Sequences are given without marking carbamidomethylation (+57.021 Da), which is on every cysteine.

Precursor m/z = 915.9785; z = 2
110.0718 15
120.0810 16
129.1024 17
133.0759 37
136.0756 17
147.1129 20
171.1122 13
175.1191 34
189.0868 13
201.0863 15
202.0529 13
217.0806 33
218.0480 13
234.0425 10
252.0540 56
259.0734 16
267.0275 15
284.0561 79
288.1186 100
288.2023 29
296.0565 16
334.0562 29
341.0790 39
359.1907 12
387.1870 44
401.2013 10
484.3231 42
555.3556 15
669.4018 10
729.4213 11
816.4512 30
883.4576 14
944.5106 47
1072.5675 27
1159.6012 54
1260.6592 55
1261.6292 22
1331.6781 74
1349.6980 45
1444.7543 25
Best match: SEAVLATSQQSSSAPVLR [99%]
Mods: none | Matched intensity: 57% | Observed mass: 1829.942 Da
Peaks accounted for: 171.1122 AV internal | 175.1191 y1 | 189.0868 a2 | 201.0863 EA internal | 217.0806 b2 | 288.1186 b3 | 288.2023 y2 | 359.1907 a4 | 387.1870 b4 | 484.3231 y4 | 555.3556 y5 | 729.4213 y7 | 816.4512 y8 | 944.5106 y9 | 1072.5675 y10 | 1159.6012 y11 | 1260.6592 y12 | 1331.6781 y13 | 1444.7543 y14

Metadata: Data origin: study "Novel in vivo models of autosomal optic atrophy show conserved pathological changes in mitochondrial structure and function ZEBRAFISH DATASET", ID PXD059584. Sampled organism(s): Danio rerio. Experimental condition: material: larval heads. The digest was prepared with trypsin. The peptides were measured on Q Exactive. Charge deconvolution was applied to those fragments whose charge was readable.